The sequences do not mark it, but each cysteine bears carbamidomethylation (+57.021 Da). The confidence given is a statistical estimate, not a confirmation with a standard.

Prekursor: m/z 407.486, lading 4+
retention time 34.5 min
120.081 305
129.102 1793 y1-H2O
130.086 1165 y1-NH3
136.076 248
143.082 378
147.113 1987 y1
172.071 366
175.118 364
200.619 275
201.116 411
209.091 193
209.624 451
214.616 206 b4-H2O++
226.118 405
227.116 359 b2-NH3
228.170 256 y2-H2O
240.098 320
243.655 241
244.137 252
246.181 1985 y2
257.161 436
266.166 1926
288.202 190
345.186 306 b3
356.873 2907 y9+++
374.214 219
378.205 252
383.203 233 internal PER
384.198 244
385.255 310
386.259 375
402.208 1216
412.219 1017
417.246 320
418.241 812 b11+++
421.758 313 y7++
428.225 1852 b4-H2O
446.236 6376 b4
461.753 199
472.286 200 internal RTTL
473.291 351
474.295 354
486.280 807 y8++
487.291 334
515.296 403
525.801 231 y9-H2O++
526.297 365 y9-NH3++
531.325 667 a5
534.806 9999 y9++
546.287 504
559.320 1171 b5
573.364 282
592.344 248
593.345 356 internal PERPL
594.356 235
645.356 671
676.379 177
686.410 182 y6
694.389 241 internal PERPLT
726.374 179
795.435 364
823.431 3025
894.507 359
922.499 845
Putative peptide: SRTTLPERPLTEVK
Confidence: very strong, 99%
Lower-ranked matches: none found
PTMs: none
Explained intensity: 64%
Backbone bonds with an ion: 9 of 13
Neutral mass: 1625.915 Da

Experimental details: Sampled organism(s): Homo sapiens. Sample conditions: strain: U2OS; extract: His10-SUMO-2 conjugate purification (denaturing). Cleavage enzyme: trypsin. The fragments were produced by HCD.